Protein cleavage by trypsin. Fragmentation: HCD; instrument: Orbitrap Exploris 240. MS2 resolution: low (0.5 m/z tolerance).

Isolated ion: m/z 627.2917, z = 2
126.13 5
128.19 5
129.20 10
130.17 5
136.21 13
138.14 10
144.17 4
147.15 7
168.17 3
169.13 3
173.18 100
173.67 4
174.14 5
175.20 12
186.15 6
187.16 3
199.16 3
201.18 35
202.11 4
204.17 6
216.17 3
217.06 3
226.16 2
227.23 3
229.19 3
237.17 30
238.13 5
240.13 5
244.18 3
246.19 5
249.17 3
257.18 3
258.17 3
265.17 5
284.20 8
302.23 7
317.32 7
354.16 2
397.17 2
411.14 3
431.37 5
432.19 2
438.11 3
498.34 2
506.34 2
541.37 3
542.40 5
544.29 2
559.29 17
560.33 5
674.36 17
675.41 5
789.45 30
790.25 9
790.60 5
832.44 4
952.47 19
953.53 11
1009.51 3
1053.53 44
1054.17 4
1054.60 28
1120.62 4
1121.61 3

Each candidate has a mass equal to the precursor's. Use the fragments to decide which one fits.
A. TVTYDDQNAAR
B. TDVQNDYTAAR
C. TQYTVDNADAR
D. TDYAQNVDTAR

The answer is A, TVTYDDQNAAR. Matched b and y ions: 11 for A, 4 for B, 4 for C and 5 for D.

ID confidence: secure
Assignments:
- imm Y, 136.21
- a_2, 173.18
- y_1, 175.20
- b_2, 201.18
- y_2-17, 229.19
- y_2, 246.19
- b_3-18, 284.20
- b_3, 302.23
- y_3, 317.32
- y_4, 431.37
- y_5-18, 541.37
- y_5-17, 542.40
- y_5, 559.29
- y_5 iso1, 560.33
- y_6, 674.36
- y_6 iso1, 675.41
- y_7, 789.45
- y_7 iso1, 790.25
- y_8, 952.47
- y_8 iso1, 953.53
- y_9, 1053.53